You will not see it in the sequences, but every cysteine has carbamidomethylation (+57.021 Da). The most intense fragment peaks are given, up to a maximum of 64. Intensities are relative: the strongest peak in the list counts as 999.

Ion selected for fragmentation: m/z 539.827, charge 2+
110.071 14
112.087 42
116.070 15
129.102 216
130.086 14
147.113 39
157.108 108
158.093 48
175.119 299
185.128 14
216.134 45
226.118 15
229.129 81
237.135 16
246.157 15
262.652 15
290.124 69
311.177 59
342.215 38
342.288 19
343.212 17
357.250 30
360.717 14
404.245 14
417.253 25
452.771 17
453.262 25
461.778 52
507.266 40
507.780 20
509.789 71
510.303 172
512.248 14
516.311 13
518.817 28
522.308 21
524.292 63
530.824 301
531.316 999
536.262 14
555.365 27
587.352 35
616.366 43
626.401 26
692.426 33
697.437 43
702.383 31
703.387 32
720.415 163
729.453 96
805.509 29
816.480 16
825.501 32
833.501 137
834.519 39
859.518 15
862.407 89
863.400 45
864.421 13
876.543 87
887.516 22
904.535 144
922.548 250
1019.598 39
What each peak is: immonium R-NH3 112.087; y(1)-H2O 157.108; y(1)-NH3 158.093; y(1) 175.119; int. LA 185.128; int. PQ 226.118; y(2)-NH3 229.129; b(2)-NH3 237.135; y(2) 246.157; b(5)²⁺ 262.652; b(6)²⁺ 311.177; y(3)-NH3 342.215; b(7)²⁺ 360.717; b(8)²⁺ 417.253; b(9)²⁺ 452.771; b(4) 453.262; y(9)²⁺ 461.778; b(5)-NH3 507.266; b(5) 524.292; p-H2O²⁺ 530.824; p-NH3²⁺ 531.316; y(5) 555.365; y(6) 626.401; a(7) 692.426; y(7) 697.437; b(7)-NH3 703.387; b(7) 720.415; a(8) 805.509; b(8)-NH3 816.480; y(8) 825.501; b(8) 833.501; a(9) 876.543; b(9)-NH3 887.516; b(9) 904.535; y(9) 922.548
Sequence: RPQAAPVLAR [confident, 99%]
Molecular formula: C47H83N17O12; Share of listed intensity explained: 72%; Cleavages seen: 9 of 9; Measured neutral mass: 1077.639 Da; Residues whose order the peaks leave open: none

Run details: The sample: run type: standard. Fragmentation | HCD. Material: synthetic peptides.